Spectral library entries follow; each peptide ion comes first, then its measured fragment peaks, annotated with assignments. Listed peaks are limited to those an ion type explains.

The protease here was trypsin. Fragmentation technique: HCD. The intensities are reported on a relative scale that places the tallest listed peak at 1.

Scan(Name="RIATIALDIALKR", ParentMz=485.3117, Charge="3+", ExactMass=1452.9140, peakList=[(157.133, 0.38, "IA-CO internal"), (175.118, 0.52, "y1"), (185.127, 0.20, "IA internal"), (201.123, 0.20, "LD-CO internal"), (229.119, 0.10, "LD internal"), (244.171, 0.09, "y4 2+"), (300.152, 0.14, "ALD internal"), (300.712, 0.17, "y5 2+"), (303.213, 0.22, "y2"), (313.702, 0.17, "b6 2+"), (358.227, 0.09, "y6 2+"), (414.764, 0.10, "y7 2+"), (416.297, 0.30, "y3"), (442.277, 0.31, "b4"), (450.289, 0.10, "y8 2+"), (487.333, 0.87, "y4"), (555.360, 0.57, "b5"), (598.406, 0.12, "a6"), (600.418, 0.43, "y5"), (626.397, 1.00, "b6"), (715.446, 0.73, "y6"), (828.527, 0.26, "y7"), (854.507, 0.74, "b8")])
Confidence: very strong, 99%

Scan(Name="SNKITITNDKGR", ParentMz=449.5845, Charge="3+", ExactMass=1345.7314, peakList=[(175.119, 1.00, "y1"), (202.081, 0.14, "b2"), (232.139, 0.28, "y2"), (313.151, 0.14, "b3-NH3"), (345.681, 0.23, "y6 2+"), (360.237, 0.41, "y3"), (402.223, 0.15, "y7 2+"), (443.254, 0.13, "b4"), (443.911, 0.19, "parent-NH3 3+"), (452.745, 0.59, "y8 2+"), (475.260, 0.28, "y4"), (509.282, 0.37, "y9 2+"), (544.309, 0.21, "b5"), (572.275, 0.14, "y5-NH3"), (573.341, 0.20, "y10 2+"), (589.304, 0.41, "y5"), (690.351, 0.74, "y6"), (803.436, 0.25, "y7"), (904.485, 0.28, "y8")])
Confidence: very strong, 99%